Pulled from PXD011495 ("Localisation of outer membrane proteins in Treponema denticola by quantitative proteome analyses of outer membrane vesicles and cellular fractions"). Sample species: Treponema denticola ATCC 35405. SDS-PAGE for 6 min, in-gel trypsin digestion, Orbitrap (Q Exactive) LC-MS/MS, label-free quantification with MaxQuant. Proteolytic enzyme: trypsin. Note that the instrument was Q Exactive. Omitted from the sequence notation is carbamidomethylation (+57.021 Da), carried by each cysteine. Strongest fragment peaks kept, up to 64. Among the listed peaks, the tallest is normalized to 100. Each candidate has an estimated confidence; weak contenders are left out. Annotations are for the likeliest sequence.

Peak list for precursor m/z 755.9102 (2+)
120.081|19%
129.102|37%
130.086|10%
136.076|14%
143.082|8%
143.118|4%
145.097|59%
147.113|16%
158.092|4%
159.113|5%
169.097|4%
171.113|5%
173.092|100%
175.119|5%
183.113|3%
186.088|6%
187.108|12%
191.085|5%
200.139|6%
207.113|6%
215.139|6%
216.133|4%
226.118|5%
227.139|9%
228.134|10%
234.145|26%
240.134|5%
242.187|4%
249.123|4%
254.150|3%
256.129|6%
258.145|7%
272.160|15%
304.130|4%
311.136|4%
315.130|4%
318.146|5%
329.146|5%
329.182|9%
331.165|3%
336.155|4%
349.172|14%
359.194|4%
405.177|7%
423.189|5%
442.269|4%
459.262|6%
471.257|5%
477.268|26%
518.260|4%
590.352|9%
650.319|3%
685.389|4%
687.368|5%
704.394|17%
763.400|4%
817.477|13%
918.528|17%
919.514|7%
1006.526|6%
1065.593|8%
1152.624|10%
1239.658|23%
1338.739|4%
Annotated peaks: 147.113 y1+ +K, 234.145 y2+ +S, 349.172 y3+ +D, 477.268 y4+ +K, 590.352 y5+ +I, 704.394 y6+ +N, 817.477 y7+ +L, 918.528 y8+ +T, 1065.593 y9+ +F, 1152.624 y10+ +S, 1239.658 y11+ +S, 1338.739 y12+ +V, 173.092 b2+ +TA, 272.160 b3+ +V, 359.194 b4+ +S, 129.102 y1-H2O+, 130.086 y1-NH3+, 216.133 y2-H2O+, 331.165 y3-H2O+, 459.262 y4-H2O+, 687.368 y6-NH3+, 254.150 b3-H2O+, 145.097 a2+, 143.118 int. AV-CO, 159.113 int. VS-CO, 169.097 int. VS-H2O, 171.113 int. AV, 187.108 int. VS, 200.139 int. LN-CO, 215.139 int. TL, 228.134 int. LN, 240.134 int. AVS-H2O, 242.187 int. IK, 249.123 int. FT, 258.145 int. AVS, 318.146 int. SFT-H2O, 329.182 int. TLN, 336.155 int. SFT, 423.189 int. SSFT, 442.269 int. TLNI, 471.257 int. NIKD, 120.081 Imm-F
Sequence: TAVSSFTLNIKDSK
Probability correct: 99%
Modified residues: none
Monoisotopic mass: 1509.8039 Da
Precursor mass error: +1.3 ppm
Share of listed intensity explained: 82%
Bonds covered: 12 of 13
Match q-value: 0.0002
Source protein: OmpA family protein (TDE_2028, Q73L37)
Taxon: Treponema denticola
Precursor neutral mass: 1509.806 Da
Order taken from the database: T1-A2